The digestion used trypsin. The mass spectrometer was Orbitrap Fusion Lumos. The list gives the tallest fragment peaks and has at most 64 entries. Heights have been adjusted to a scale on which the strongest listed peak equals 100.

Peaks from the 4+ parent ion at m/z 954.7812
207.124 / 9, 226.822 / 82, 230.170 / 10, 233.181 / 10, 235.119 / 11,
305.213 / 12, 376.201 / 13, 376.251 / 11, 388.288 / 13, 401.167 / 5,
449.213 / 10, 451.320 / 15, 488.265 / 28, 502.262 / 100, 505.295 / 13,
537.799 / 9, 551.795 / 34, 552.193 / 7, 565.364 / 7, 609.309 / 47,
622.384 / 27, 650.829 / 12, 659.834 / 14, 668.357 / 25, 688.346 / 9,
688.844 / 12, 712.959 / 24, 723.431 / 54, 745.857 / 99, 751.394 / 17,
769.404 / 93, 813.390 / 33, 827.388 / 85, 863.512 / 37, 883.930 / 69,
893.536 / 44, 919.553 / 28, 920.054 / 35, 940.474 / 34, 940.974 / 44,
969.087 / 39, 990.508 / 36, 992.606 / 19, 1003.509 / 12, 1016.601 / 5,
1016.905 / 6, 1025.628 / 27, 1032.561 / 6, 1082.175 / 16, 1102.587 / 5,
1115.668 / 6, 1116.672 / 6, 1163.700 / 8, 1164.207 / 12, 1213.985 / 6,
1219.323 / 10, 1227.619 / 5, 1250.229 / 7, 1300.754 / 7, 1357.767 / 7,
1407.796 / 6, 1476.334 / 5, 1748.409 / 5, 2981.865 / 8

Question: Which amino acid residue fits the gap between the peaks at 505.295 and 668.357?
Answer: Taking the difference yields 163.062, in agreement with tyrosine (Y), residue mass 163.063.

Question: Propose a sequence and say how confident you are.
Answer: {"(+304.21)-AEYTPHVDTGDYIIVLNADK(+304.21)VAVTGNK(+304.21)": "confident"}

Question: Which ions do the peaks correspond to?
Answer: 207.124 (int. PH-28), 235.119 (int. PH), 305.213 (cleaved tag), 376.251 (b1), 449.213 (int. PHVD), 451.320 (y1), 502.262 (b6^2), 505.295 (b2), 551.795 (b7^2), 565.364 (y2), 609.309 (b8^2), 622.384 (y3), 650.829 (b9-18^2), 659.834 (b9^2), 668.357 (b3), 688.346 (b10^2), 688.844 (b10^2 iso1), 712.959 (y8^2), 723.431 (y4), 745.857 (b11^2), 751.394 (b4-18), 769.404 (b4), 827.388 (b12^2), 883.930 (b13^2), 893.536 (y6), 919.553 (y12^2), 920.054 (y12^2 iso1), 940.474 (b14^2), 940.974 (b14^2 iso1), 969.087 (y13^2), 992.606 (y7), 1003.509 (b6), 1025.628 (y14^2), 1082.175 (y15^2), 1102.587 (b7), 1163.700 (y16^2), 1164.207 (y16^2 iso1), 1357.767 (y20^2)

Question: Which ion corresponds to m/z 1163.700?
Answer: m/z 1163.700, ion y16^2, the last 16 residues (YIIVLNADKVAVTGNK), charge 2+.

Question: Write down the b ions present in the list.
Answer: b1, b2, b3, b4, b6, b7, b8, b9, b10, b11, b12, b13 and b14.

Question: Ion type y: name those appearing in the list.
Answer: y1, y2, y3, y4, y6, y7, y8, y12, y13, y14, y15, y16 and y20.